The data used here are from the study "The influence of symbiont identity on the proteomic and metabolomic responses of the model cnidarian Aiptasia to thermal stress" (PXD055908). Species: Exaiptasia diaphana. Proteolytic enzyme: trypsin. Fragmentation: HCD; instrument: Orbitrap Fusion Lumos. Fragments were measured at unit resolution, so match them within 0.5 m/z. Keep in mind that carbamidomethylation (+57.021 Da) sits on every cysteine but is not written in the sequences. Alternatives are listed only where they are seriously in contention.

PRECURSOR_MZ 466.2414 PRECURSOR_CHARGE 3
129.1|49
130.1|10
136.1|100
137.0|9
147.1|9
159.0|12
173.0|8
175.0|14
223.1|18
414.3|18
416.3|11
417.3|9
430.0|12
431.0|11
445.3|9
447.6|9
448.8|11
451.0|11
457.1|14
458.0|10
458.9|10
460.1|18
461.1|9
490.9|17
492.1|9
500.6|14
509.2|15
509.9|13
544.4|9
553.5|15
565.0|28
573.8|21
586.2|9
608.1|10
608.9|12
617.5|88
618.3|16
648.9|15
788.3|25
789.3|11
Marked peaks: 147.1 (y1 +K), 416.3 (y3 +LR), 788.3 (y6 +NEE), 509.2 (y8^2+ +TK), 573.8 (y9^2+ +E), 617.5 (y10^2+ +S), 129.1 (y1-18), 223.1 (a2), 136.1 (immonium Y), 789.3 (y6 M+1)
Proposed peptide: YSETKNEELRK (0.99)
Modifications: none
Chemical formula: C59H97N17O22
Bond coverage: 6 of 10
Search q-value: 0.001
Protein: Uncharacterized protein (A0A913XQA7)
Location: 1429-1439
Protein's organism: Exaiptasia diaphana